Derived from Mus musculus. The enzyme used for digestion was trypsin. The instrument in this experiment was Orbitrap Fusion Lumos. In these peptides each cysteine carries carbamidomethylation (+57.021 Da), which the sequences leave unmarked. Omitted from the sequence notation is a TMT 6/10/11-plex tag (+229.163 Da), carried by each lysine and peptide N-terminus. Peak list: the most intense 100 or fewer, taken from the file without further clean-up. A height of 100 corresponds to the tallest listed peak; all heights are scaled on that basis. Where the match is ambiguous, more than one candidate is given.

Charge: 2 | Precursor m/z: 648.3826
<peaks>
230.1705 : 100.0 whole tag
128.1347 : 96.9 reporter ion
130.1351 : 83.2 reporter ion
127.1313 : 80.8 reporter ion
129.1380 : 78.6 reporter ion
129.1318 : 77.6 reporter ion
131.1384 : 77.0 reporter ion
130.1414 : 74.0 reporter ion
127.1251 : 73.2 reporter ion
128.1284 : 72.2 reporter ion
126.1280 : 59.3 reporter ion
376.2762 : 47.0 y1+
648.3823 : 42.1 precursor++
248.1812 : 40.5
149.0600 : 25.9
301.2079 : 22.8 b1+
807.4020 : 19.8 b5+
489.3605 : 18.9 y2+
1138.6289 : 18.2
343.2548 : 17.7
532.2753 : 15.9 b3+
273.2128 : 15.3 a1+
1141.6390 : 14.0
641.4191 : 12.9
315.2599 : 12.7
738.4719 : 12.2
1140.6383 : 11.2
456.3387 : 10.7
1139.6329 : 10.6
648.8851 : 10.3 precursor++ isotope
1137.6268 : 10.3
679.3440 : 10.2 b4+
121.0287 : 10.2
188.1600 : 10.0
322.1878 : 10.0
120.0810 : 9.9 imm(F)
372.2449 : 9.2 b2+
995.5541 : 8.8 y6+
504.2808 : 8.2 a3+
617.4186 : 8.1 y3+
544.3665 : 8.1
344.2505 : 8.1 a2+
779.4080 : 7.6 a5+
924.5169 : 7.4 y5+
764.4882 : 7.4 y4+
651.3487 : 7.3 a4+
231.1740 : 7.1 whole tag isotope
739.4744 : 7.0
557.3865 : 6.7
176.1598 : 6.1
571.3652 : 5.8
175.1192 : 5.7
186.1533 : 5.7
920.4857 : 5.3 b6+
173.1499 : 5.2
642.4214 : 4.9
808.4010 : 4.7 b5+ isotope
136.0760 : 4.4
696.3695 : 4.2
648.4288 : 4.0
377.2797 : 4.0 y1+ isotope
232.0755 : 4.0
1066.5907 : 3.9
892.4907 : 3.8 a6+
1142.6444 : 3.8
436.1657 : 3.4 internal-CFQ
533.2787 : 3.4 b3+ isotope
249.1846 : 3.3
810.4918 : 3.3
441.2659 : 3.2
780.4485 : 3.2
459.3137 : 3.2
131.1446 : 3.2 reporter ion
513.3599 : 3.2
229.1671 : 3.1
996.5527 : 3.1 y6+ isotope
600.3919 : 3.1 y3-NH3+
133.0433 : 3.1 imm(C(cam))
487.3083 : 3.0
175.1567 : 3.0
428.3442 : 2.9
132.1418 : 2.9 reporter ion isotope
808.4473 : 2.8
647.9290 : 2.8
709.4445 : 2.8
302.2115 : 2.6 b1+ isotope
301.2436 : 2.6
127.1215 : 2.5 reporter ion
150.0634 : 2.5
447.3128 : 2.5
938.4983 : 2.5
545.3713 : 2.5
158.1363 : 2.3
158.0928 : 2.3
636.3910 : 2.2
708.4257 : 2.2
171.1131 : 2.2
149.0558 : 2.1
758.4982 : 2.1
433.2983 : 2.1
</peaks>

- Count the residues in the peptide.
  It contains 7 residues.

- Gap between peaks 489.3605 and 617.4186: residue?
  Spacing 128.0581 -> glutamine (Q), residue mass 128.0586.

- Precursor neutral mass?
  That works out to 1294.751 Da: (m/z − 1.00728) × 2.

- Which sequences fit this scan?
  AACFQLK
Probability: 0.99

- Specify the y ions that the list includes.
  y1, y2, y3, y4, y5 and y6.

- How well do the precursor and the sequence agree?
  The calculated value is m/z 648.3809, and the resulting error is +2.6 ppm.

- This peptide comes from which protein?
  Complement C4-A (C4a, A0AAQ4VMX2), residues 1715 to 1721 (not unique: other genes encoding it, 4).